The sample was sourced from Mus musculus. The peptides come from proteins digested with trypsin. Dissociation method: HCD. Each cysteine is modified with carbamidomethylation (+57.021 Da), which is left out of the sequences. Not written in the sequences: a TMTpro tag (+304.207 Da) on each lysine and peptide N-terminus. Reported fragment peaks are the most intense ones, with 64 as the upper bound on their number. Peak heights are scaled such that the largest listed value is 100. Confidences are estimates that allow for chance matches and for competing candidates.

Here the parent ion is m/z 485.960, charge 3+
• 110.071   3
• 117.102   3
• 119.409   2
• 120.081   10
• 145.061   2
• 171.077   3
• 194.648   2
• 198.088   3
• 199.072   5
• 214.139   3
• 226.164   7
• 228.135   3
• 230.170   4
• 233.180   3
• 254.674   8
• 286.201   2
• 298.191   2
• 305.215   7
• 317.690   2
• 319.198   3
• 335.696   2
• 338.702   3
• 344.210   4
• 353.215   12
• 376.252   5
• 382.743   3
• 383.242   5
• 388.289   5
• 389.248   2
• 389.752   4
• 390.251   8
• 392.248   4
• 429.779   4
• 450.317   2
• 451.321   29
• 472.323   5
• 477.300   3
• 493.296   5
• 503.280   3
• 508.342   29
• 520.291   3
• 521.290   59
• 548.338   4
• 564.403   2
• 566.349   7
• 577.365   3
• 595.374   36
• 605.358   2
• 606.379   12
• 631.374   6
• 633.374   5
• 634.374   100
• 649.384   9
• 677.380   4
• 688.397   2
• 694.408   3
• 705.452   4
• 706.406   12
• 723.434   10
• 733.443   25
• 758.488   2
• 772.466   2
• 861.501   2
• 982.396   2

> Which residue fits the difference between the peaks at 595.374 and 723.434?
Measured gap 128.060 versus residue mass 128.059: a match to glutamine (Q).

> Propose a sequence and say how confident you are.
SELVQSGK
How sure: 0.99
Other contenders: -

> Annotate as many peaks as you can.
145.061 is int(SG); 226.164 is y1^2; 228.135 is int(VQ); 254.674 is y2^2; 298.191 is y3^2; 305.215 is whole tag; 353.215 is y4-H2O^2; 392.248 is b1; 451.321 is y1; 493.296 is a2; 503.280 is b2-H2O; 508.342 is y2; 521.290 is b2; 577.365 is y3-H2O; 595.374 is y3; 606.379 is a3; 634.374 is b3; 705.452 is a4; 706.406 is y4-NH3; 723.434 is y4; 733.443 is b4; 861.501 is b5

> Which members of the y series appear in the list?
y1, y2, y3 and y4.

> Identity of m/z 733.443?
The peak at m/z 733.443 belongs to b4, i.e. the first 4 residues (SELV), charge 1+.

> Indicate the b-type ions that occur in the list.
b1, b2, b3, b4 and b5.

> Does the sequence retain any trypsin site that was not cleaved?
No, none.